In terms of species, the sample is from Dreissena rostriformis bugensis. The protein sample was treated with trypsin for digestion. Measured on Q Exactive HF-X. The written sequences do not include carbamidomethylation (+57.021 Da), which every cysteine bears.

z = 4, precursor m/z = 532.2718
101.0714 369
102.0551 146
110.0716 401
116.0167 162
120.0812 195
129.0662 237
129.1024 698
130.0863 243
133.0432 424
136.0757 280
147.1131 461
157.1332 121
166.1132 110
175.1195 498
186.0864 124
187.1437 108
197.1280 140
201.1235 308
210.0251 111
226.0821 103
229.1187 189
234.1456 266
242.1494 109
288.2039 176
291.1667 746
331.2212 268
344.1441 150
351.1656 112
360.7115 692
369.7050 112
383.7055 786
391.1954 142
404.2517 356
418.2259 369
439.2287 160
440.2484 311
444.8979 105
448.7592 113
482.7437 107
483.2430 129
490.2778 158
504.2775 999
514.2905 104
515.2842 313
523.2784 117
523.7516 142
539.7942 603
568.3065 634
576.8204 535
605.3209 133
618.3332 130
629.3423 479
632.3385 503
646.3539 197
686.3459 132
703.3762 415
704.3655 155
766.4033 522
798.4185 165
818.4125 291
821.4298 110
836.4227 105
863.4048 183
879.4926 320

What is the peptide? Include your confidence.
MREIVHIQAGQCGNQIGSK (prob. 99%)

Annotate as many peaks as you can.
101.0714 (imm(Q)) | 102.0551 (imm(E)) | 110.0716 (imm(H)) | 129.0662 (internal AG) | 129.1024 (y1-18) | 130.0863 (y1-17) | 133.0432 (imm(C(cam))) | 147.1131 (y1) | 186.0864 (internal GQ) | 234.1456 (y2) | 242.1494 (internal IQ) | 291.1667 (y3) | 383.7055 (b6^2) | 404.2517 (y4) | 440.2484 (b7^2) | 504.2775 (b8^2) | 515.2842 (y5-17) | 539.7942 (b9^2) | 568.3065 (b10^2) | 629.3423 (b5) | 632.3385 (b11^2) | 646.3539 (y6) | 686.3459 (y7-17) | 703.3762 (y7) | 766.4033 (b6) | 863.4048 (y8) | 879.4926 (b7)

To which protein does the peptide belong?
Tubulin beta chain (DPMN_082856, A0A9D3Y8V0, Dreissena polymorpha), residues 1 to 19.

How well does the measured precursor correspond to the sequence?
We calculate m/z 532.2703, so the error is +2.8 ppm.